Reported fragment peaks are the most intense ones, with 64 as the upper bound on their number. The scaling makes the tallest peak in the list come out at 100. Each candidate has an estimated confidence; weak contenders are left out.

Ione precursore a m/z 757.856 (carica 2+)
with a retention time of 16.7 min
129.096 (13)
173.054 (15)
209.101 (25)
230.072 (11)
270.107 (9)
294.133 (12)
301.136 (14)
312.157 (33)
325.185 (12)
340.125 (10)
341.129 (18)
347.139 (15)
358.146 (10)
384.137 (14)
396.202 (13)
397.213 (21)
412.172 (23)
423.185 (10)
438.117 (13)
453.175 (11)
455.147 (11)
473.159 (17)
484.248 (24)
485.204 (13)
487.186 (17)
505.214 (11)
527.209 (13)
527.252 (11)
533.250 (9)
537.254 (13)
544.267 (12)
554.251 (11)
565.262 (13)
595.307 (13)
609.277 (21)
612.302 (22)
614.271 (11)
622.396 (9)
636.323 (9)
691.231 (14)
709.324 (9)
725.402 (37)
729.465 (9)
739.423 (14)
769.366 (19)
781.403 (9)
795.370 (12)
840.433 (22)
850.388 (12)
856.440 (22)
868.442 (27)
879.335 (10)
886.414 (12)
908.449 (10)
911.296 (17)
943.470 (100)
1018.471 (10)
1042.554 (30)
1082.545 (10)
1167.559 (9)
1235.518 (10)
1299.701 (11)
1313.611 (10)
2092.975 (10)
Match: DGANDVSMIQTAHVG (prob. 99%)
Formula: C61H99N19O24S; Calculated monoisotopic mass: 1513.6831 Da; Backbone bonds with an ion: 10 of 14; Source protein: Phospholipid-transporting ATPase IA (ATP8A1, Q9Y2Q0); Position in protein: 801-815; Protein's organism: Homo sapiens; Observed mass: 1513.697 Da; Order not shown by the fragments: D1-G2, T11-A12, H13-G15
Assigned peaks:
* 173.054 = b2
* 312.157 = y3
* 340.125 = b4-H2O
* 358.146 = b4
* 455.147 = b5-H2O
* 473.159 = b5
* 484.248 = y5
* 595.307 = y6-NH3
* 612.302 = y6
* 636.323 = y12²⁺
* 725.402 = y7
* 856.440 = y8
* 943.470 = y9
* 1042.554 = y10

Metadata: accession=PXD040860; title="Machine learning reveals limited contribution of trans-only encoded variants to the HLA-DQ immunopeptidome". This sample is of Homo sapiens origin. Protease: none. Instrument used: TripleTOF 5600.